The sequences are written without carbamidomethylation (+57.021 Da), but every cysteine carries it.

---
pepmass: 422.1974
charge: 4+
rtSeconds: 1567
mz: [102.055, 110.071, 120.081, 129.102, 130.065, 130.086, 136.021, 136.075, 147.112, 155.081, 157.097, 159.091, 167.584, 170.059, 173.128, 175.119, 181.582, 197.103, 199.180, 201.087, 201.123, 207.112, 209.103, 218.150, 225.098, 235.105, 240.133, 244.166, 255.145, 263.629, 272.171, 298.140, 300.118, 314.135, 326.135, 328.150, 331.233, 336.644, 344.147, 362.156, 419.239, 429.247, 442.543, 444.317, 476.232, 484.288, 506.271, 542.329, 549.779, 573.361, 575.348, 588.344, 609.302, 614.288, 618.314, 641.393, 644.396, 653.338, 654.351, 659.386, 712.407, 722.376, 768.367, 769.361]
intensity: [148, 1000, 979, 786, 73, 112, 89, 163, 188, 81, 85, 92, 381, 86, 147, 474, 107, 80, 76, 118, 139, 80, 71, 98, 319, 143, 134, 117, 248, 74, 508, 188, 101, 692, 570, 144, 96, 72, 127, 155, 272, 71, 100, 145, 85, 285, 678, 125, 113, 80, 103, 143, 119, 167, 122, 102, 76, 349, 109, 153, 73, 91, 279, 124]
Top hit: HSHPSDEKDFSFPR
How sure: near certain
PTMs: none; Calculated monoisotopic mass: 1684.7594 Da; Bond coverage: 9 of 13; Protein: Anion exchange protein 2 (SLC4A2, P04920); Species: Homo sapiens; Residues whose order the peaks leave open: H1-S2, S5-K8
Labelled peaks: 110.071 H immonium, 120.081 F immonium, 506.271 y4, 272.171 y2, 175.119 y1, 653.338 y5, 225.098 b2, 768.367 y6, 419.239 y3, 255.145 y2-NH3, 614.288 y10^2+, 362.156 b3, 102.055 E immonium, 235.105 internal FS, 344.147 b3-H2O, 181.582 b3^2+, 300.118 internal PSD, 197.103 a2, 207.112 internal FS-CO

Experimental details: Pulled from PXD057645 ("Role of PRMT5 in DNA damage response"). The sample was sourced from Homo sapiens. Conditions of this sample: treatment: untreated. Peptides were produced with trypsin as the protease. The fragmentation method was HCD, and the measurements were made on Orbitrap Exploris 240.